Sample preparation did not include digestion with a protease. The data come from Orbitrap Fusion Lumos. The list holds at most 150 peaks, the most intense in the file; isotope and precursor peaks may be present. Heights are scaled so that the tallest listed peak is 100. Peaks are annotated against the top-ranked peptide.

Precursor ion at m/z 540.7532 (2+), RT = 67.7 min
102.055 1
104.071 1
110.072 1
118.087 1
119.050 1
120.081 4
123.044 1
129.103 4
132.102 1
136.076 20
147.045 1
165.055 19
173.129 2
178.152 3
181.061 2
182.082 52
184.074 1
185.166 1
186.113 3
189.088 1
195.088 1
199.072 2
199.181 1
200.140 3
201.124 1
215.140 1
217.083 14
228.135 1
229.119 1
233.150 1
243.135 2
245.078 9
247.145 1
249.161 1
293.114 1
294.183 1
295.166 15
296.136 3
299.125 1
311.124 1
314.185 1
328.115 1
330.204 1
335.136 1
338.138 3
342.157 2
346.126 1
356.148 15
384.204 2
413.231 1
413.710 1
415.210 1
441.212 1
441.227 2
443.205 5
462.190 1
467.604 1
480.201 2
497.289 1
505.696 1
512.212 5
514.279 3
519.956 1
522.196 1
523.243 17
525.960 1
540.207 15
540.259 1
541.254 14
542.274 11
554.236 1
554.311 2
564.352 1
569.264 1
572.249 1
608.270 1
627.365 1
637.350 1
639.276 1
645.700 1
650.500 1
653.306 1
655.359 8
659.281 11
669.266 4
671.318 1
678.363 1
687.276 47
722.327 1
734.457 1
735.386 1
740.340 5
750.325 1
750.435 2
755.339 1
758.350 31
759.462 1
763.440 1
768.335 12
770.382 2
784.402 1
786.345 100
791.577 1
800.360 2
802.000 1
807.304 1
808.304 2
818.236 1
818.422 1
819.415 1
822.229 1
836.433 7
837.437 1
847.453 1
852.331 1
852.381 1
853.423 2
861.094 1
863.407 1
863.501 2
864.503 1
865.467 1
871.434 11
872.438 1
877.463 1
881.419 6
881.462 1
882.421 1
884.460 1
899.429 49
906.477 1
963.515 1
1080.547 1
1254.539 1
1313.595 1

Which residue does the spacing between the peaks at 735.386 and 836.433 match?
Between the peaks lies a gap of 101.047, matching threonine (T), for which the residue mass is 101.048.

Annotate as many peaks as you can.
y1 (182.082), y2 (295.166), y5 (678.363), y6 (735.386), y7 (836.433), b2 (245.078), b3 (346.126), b6 (687.276), b7 (786.345), b8 (899.429), y7-H2O (818.422), b3-H2O (328.115), b5-H2O (522.196), b6-H2O (669.266), b6-H2O^2 (335.136), b7-H2O (768.335), b8-H2O (881.419), b8-H2O^2 (441.212), a2 (217.083), a6 (659.281), a7 (758.350), a8 (871.434), internal-GH (195.088), internal-FV (247.145), internal-TGH (296.136), internal-GHF (342.157), internal-HFV (384.204), internal-GHFV (441.227), internal-TGHF (443.205), internal-HFVL (497.289), E immonium (102.055), H immonium (110.072), F immonium (120.081), Y immonium (136.076), y7 M+1 (837.437), a8 M+1 (872.438), b8-H2O M+1 (882.421)

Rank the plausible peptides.
DETGHFVLY (almost certain, 99%)

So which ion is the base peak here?
Ion b7 is the peak at m/z 786.345: the first 7 residues (DETGHFV), charge 1+.

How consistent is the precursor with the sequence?
The m/z should be 540.7535 in theory, so the error is -0.5 ppm.

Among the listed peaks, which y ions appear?
y1, y2, y5, y6 and y7.

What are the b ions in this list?
b2, b3, b6, b7 and b8.